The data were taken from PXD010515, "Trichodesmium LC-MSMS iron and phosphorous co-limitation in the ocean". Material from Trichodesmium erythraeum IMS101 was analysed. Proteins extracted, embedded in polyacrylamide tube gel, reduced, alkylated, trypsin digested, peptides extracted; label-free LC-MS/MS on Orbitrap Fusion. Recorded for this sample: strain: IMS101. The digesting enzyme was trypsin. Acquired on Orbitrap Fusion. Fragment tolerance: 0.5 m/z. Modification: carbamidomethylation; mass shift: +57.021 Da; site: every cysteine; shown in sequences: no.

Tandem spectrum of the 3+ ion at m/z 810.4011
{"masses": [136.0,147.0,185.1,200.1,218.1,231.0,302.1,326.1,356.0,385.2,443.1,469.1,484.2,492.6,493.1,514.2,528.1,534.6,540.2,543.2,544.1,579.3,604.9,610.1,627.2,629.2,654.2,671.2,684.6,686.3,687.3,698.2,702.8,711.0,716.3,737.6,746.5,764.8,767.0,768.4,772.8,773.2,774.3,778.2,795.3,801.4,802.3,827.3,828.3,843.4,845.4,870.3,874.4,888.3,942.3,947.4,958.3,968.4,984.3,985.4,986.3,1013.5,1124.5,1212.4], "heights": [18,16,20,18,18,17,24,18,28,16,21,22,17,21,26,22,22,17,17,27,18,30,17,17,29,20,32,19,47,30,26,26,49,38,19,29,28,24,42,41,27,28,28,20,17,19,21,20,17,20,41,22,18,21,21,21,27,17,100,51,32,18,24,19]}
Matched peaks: [(147.0, "y1"), (218.1, "y2"), (686.3, "y6"), (773.2, "y7"), (984.3, "y9"), (492.6, "y9 2+"), (543.2, "y10 2+"), (185.1, "b2"), (716.3, "b7"), (958.3, "b9"), (200.1, "y2-H2O"), (443.1, "y4-NH3"), (870.3, "y8-NH3"), (698.2, "b7-H2O"), (801.4, "y15 2+ or a8")]
Candidate: IATEATELEIESGTPNSPEEIAK
Probability correct: 99%
Modifications: none
Elemental formula: C103H169N25O42
Share of listed intensity explained: 25%
Bonds covered: 9 of 22
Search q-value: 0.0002
Protein's organism: Trichodesmium erythraeum
Measured neutral mass: 2428.181 Da
Stretches of unproven order: I1-A2, T3-E7, L8-E9, I10-G13, P15-N16, P18-I21